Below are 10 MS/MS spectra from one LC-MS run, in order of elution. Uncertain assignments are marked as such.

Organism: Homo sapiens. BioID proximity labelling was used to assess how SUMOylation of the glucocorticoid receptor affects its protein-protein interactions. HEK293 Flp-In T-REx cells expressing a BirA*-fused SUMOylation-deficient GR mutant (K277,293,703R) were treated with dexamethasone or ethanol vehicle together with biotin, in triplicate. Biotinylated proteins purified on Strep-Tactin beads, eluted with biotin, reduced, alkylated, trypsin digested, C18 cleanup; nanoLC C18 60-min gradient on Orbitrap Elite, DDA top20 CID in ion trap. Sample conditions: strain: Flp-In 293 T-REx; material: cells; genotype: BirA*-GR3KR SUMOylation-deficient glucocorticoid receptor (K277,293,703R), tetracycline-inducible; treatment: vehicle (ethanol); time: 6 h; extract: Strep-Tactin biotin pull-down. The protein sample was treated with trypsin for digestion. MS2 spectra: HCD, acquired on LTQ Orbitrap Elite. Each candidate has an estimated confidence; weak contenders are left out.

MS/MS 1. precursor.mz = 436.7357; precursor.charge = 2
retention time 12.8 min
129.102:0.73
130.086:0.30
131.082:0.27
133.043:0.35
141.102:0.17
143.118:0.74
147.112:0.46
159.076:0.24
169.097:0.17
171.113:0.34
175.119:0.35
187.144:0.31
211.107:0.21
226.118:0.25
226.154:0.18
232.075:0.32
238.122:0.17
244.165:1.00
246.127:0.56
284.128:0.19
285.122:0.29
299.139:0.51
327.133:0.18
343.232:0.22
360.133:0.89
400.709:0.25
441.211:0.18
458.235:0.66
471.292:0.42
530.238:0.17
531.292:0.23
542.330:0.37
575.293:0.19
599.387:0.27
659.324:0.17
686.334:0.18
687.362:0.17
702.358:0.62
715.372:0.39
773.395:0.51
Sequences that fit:
- VAC(cam)AQVPK - 99%
Mods: carbamidomethylation on C3
Observed mass: 871.457 Da
Interpreted peaks: 147.112 y1, 244.165 y2, 343.232 y3, 471.292 y4, 542.330 y5, 702.358 y6, 773.395 y7, 171.113 b2, 530.238 b5, 129.102 y1-H2O, 130.086 y1-NH3, 226.154 y2-H2O, 143.118 a2, 360.133 int(C(cam)AQ), 133.043 imm(C(cam))

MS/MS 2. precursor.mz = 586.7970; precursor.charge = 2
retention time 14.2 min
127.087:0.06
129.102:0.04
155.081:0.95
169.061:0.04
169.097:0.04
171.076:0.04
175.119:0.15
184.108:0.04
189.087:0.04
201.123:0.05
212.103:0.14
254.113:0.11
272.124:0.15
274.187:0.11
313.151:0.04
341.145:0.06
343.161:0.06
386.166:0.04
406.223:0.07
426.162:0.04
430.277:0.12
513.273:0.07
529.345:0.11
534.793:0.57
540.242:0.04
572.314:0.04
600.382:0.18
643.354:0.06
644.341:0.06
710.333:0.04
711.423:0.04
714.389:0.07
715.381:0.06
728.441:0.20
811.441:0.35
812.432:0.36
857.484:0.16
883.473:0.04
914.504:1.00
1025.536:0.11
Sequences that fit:
- TSTAPAASPN(deam)VR - 75%
- something else - 25%
Observed mass: 1171.579 Da
Interpreted peaks: 175.119 y1, 274.187 y2, 644.341 y6, 715.381 y7, 812.432 y8, 883.473 y9, 189.087 b2, 171.076 b2-H2O, 272.124 b3-H2O, 343.161 b4-H2O

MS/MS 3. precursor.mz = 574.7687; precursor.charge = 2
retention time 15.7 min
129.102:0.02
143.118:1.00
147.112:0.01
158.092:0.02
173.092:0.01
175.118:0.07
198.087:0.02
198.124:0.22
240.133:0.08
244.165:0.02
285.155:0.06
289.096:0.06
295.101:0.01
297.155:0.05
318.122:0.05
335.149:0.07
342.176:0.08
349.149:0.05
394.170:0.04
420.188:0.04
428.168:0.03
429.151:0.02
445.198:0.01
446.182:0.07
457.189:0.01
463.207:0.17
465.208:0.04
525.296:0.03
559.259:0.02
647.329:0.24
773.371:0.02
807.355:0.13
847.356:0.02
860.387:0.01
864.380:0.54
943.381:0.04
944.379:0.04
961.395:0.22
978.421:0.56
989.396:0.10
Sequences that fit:
- (cam)-INGC(cam)AIQC(cam)R - 85%
- something else - 15%
Mods: carbamidomethylation on the N-terminus, carbamidomethylation on C4 and carbamidomethylation on C8
Observed mass: 1147.523 Da
Interpreted peaks: 175.118 y1, 335.149 y2, 463.207 y3, 647.329 y5, 807.355 y6, 864.380 y7, 978.421 y8, 285.155 b2, 342.176 b3, 158.092 y1-NH3, 318.122 y2-NH3, 445.198 y3-H2O, 446.182 y3-NH3, 559.259 y4-NH3, 847.356 y7-NH3, 961.395 y8-NH3, 143.118 a1, 289.096 int(QC(cam))

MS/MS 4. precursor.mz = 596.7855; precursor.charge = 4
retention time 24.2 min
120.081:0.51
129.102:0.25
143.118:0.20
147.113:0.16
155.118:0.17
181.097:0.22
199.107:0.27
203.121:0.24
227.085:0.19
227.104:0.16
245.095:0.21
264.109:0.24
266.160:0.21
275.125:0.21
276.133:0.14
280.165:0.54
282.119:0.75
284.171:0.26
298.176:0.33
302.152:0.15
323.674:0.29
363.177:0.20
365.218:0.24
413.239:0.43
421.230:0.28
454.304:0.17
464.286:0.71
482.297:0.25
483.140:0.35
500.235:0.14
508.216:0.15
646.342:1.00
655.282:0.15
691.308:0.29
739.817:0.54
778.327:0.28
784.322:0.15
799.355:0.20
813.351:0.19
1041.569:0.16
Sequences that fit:
- SGHPEFEAGNVHTDFIPQHHK - 99%
Mods: none
Observed mass: 2383.113 Da
Interpreted peaks: 147.113 y1, 284.171 y2, 421.230 y3, 646.342 y5, 323.674 y5 2+, 282.119 b3, 508.216 b5, 655.282 b6, 784.322 b7, 739.817 b14 2+, 813.351 b15 2+, 129.102 y1-H2O, 266.160 y2-H2O, 264.109 b3-H2O, 199.107 int(PE-CO), 227.104 int(PE), 275.125 int(HH), 363.177 int(PQH), 500.235 int(PQHH), 120.081 imm(F)

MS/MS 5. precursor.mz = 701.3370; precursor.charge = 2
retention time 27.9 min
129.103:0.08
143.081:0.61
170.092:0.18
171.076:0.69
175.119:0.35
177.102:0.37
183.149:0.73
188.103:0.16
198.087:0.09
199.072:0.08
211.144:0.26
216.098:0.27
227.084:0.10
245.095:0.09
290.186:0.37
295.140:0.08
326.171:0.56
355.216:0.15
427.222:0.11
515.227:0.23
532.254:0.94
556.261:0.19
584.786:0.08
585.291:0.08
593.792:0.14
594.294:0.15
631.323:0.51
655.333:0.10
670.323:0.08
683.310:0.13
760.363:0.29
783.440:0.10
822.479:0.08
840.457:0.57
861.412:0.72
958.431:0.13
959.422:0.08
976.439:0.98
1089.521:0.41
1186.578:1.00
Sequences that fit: unassigned
Observed mass: 1400.659 Da

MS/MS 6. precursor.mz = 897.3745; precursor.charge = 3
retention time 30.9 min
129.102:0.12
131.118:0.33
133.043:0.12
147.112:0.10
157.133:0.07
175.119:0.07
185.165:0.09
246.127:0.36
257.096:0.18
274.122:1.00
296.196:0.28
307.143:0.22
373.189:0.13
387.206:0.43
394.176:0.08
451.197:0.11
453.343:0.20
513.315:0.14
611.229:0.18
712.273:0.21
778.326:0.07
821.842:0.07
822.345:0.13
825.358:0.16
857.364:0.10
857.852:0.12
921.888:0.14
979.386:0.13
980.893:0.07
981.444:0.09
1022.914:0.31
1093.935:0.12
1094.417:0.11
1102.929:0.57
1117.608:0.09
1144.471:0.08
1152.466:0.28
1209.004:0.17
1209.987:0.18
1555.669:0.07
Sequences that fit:
- LC(cam)LVC(cam)SDEASGC(cam)H(cam)YGVLTC(cam)GSC(cam)K - 70%
- something else - 30%
Observed mass: 2689.102 Da
Interpreted peaks: 147.112 y1, 307.143 y2, 394.176 y3, 451.197 y4, 611.229 y5, 712.273 y6, 825.358 y7, 981.444 y9, 778.326 y13 2+, 821.842 y14 2+, 857.364 y15 2+, 921.888 y16 2+, 979.386 y17 2+, 1022.914 y18 2+, 1102.929 y19 2+, 1152.466 y20 2+, 1209.004 y21 2+, 274.122 b2, 387.206 b3, 129.102 y1-H2O, 1093.935 y19-H2O 2+, 1094.417 y19-NH3 2+, 246.127 a2, 373.189 int(C(cam)LV), 133.043 imm(C(cam)), 822.345 y14 2+ isotope

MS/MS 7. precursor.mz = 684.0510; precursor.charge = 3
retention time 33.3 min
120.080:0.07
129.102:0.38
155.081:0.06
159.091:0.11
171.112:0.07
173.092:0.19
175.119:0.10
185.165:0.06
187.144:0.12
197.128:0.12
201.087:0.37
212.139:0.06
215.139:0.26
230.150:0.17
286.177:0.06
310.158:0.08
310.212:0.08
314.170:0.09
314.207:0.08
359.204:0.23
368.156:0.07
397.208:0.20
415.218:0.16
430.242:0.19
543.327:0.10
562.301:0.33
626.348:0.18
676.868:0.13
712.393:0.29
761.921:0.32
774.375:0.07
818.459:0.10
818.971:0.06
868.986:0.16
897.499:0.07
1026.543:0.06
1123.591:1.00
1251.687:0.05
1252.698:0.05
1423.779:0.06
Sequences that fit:
- AEITLVATKPEK(bio)LAPSR - 90%
Mods: biotinylation on K12
Observed mass: 2049.131 Da
Interpreted peaks: 175.119 y1, 359.204 y3, 430.242 y4, 543.327 y5, 897.499 y6, 1026.543 y7, 1123.591 y8, 562.301 y8 2+, 1251.687 y9, 626.348 y9 2+, 676.868 y10 2+, 1423.779 y11, 712.393 y11 2+, 761.921 y12 2+, 818.459 y13 2+, 868.986 y14 2+, 201.087 b2, 314.170 b3, 415.218 b4, 397.208 b4-H2O, 173.092 a2, 286.177 a3, 171.112 int(VA), 187.144 int(IT-CO), 197.128 int(IT-H2O), 212.139 int(TK-H2O), 215.139 int(IT), 230.150 int(TK), 314.207 int(TLV), 1252.698 y9 isotope

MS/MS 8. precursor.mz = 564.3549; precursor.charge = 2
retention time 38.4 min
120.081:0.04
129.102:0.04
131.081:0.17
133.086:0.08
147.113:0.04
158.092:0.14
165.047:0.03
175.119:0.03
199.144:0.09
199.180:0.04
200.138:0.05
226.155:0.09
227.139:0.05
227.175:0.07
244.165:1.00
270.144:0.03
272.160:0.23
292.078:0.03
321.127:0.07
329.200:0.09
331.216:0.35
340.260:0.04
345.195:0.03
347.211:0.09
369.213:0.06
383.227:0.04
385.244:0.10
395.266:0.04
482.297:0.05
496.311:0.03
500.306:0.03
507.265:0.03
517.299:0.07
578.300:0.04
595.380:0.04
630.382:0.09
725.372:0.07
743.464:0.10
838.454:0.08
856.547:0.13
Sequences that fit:
- (cam)-TLLLLSSVPK - 65%
- something else - 35%
Observed mass: 1126.695 Da
Interpreted peaks: 147.113 y1, 244.165 y2, 517.299 y5, 630.382 y6, 743.464 y7, 856.547 y8, 272.160 b2, 385.244 b3, 129.102 y1-H2O, 226.155 y2-H2O, 227.139 y2-NH3, 131.081 a1, 199.180 int(LL-CO), 227.175 int(LL), 340.260 int(LLL)

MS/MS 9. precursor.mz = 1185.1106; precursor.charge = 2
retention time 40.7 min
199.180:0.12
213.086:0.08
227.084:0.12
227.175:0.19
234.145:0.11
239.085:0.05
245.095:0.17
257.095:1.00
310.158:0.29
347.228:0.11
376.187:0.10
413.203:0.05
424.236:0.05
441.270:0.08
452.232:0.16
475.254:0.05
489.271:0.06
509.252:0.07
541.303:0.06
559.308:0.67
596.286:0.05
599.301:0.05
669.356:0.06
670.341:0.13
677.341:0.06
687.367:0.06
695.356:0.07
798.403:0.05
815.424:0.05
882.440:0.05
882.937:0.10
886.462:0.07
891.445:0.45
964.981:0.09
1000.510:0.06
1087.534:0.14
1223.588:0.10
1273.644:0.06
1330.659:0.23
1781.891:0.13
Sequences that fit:
- LLVDFPK(bio)GSVSNAQQPDLSK - 90%
Mods: biotinylation on K7
Observed mass: 2368.207 Da
Interpreted peaks: 234.145 y2, 347.228 y3, 559.308 y5, 687.367 y6, 815.424 y7, 886.462 y8, 1000.510 y9, 1087.534 y10, 1273.644 y12, 1330.659 y13, 1781.891 y15, 891.445 y15 2+, 964.981 y16 2+, 227.175 b2, 441.270 b4, 541.303 y5-H2O, 669.356 y6-H2O, 670.341 y6-NH3, 798.403 y7-NH3, 882.440 y15-H2O 2+, 882.937 y15-NH3 2+, 199.180 a2, 213.086 int(PD), 413.203 int(PDLS), 424.236 int(PK(bio)-CO), 452.232 int(PK(bio)), 475.254 int(LVDF), 509.252 int(PK(bio)G), 596.286 int(PK(bio)GS), 599.301 int(FPK(bio)), 695.356 int(PK(bio)GSV)

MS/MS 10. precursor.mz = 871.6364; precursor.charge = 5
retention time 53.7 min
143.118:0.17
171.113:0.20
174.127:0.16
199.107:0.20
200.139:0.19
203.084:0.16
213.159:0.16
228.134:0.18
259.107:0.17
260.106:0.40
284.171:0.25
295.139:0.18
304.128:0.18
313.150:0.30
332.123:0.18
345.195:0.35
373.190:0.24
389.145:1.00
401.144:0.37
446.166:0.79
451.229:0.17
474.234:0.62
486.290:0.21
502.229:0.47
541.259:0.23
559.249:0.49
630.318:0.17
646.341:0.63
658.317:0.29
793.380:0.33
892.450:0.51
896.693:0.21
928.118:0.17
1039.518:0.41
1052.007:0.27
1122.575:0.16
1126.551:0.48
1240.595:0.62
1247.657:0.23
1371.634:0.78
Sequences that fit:
- QYNIVGLHTNIDFLLN(deam)LSGHPEFEAGNVHTDFIPQHHK picked at isotope +1 - 20%
- QYNIVGLHTN(deam)IDFLLNLSGHPEFEAGNVHTDFIPQHHK picked at isotope +1 - 20%
- QYNIVGLHTNIDFLLNLSGHPEFEAGNVHTDFIPQHHK picked at isotope +2 - 10%
- something else - 50%
The 1 Da shift has two readings: isotope or deamidation.
Observed mass: 4353.146 Da (M+1 peak)
Interpreted peaks under the best match: 284.171 y2, 646.341 y5, 1122.575 y9, 630.318 y10 2+, 1052.007 y18 2+, 1240.595 y22-NH3 2+, 389.145 b3-NH3, 502.229 b4-NH3, 658.317 b6-NH3